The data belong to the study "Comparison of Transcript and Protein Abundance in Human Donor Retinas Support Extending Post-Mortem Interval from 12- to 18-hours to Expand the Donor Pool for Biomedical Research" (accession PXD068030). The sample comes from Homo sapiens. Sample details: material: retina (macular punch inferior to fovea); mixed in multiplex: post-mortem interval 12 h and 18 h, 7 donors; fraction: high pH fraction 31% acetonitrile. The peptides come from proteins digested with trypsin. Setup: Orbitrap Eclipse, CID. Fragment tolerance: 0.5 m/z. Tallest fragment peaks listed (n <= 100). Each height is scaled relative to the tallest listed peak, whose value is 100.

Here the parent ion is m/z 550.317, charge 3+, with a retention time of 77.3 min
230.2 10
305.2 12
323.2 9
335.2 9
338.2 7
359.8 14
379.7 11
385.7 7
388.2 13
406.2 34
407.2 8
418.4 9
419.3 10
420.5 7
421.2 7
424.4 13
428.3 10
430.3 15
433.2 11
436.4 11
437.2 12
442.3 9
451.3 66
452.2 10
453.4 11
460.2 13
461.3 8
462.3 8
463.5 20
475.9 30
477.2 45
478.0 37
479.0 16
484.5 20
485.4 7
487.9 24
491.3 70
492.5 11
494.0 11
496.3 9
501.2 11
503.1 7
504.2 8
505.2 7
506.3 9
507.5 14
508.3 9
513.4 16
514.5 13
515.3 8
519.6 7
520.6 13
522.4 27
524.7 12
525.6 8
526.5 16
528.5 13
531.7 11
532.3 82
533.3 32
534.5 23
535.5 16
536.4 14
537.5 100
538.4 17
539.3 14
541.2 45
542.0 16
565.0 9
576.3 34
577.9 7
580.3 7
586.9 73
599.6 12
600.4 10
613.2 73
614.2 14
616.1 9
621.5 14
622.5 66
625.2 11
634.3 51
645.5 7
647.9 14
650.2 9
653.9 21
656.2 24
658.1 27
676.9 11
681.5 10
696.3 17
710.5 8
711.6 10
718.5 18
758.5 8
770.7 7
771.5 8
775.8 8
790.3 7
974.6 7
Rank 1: [TMTpro]-ILNITDVVAAC[Carbamidomethyl]R - good, 90%
Bond coverage: 9 of 11 | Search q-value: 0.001 | Protein's organism: Homo sapiens
Fragment ions:
  335.2 y2
  406.2 y3
  477.2 y4
  576.3 y5
  338.2 y6++
  790.3 y7
  503.1 y9++
  418.4 b1
  645.5 b3
  758.5 b4
  974.6 b6
  487.9 b6++
  537.5 b7++
  586.9 b8++
  622.5 b9++
  658.1 b10++
  577.9 b8-H2O++
  407.2 y3 isotope